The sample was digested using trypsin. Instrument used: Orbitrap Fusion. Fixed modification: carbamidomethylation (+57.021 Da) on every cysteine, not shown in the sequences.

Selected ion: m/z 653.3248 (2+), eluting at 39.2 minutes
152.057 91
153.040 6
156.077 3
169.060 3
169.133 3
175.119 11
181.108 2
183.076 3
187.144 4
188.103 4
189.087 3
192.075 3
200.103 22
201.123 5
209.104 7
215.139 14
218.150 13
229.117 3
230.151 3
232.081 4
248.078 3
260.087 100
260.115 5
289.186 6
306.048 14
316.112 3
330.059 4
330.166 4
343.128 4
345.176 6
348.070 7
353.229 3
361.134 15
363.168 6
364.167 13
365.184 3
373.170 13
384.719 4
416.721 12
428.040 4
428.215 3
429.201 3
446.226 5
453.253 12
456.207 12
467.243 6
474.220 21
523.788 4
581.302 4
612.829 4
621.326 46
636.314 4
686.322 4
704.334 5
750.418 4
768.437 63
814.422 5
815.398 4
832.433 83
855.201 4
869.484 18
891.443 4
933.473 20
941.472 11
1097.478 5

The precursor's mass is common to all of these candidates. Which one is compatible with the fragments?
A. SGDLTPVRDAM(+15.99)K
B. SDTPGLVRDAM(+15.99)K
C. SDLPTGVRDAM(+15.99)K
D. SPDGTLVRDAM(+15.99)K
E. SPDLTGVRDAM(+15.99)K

A
Series b and y, matched ions: 12 for A, 4 for B, 3 for C, 3 for D and 3 for E.

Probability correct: 0.98
Peaks accounted for: {"230.151": "y2-CH4SO", "260.087": "b3", "330.166": "DLT internal", "345.176": "a4", "353.229": "PVR internal", "365.184": "y3", "373.170": "b4", "384.719": "y7-CH4SO^2+", "416.721": "y7^2+", "446.226": "a5", "456.207": "b5-H2O", "467.243": "y8^2+", "474.220": "b5", "523.788": "y9^2+", "581.302": "y10^2+", "621.326": "precursor-CH4SO^2+", "636.314": "y5", "768.437": "y7-CH4SO", "814.422": "y7-H2O", "815.398": "y7-NH3", "832.433": "y7", "869.484": "y8-CH4SO", "933.473": "y8", "941.472": "b9"}